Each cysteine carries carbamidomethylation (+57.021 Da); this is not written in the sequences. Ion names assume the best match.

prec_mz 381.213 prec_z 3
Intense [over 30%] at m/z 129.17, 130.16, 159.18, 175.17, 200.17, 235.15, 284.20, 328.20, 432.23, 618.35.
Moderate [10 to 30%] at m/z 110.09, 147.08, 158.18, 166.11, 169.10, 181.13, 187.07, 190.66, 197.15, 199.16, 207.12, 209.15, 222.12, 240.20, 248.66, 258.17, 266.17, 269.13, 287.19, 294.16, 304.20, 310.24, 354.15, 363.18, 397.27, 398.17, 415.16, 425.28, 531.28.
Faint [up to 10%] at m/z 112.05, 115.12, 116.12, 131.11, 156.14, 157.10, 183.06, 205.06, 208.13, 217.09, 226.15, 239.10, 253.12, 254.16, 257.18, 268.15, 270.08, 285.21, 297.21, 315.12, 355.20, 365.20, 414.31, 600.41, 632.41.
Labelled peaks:
y(1) +R: 175.17
y(2) +E: 304.20
y(3) +Q: 432.23
y(4) +V: 531.28
y(5) +S: 618.35
b(2) +AK: 200.17
b(3) +Q: 328.20
b(4) +P: 425.28
y(1)-H2O: 157.10
y(2)-NH3: 287.19
y(5)-H2O: 600.41
a(4): 397.27
Candidate: AKQPVSVQER
Confidence in the match: high, 99%
Next best: -
Elemental formula: C48H84N16O16 | Calculated mass: 1140.6251 Da | Backbone bonds with an ion: 8 of 9 | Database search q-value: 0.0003 | Protein: O-methyltransferase domain-containing protein (AB1Y20_013138, A0AB34IM92) | Position in protein: 247-256 | Protein's organism: Prymnesium parvum | Order not fixed by the main ion series: A1-K2

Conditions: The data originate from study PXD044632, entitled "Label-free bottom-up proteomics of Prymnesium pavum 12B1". Sample: Prymnesium parvum. Sample conditions: strain: 12B1; material: lyophilized cell pellet; extract: tryptic peptides (urea/SDS lysate). The peptides result from digestion with trypsin. These are HCD spectra acquired on Orbitrap Fusion. Low-resolution MS/MS; allow 0.5 m/z on fragment masses.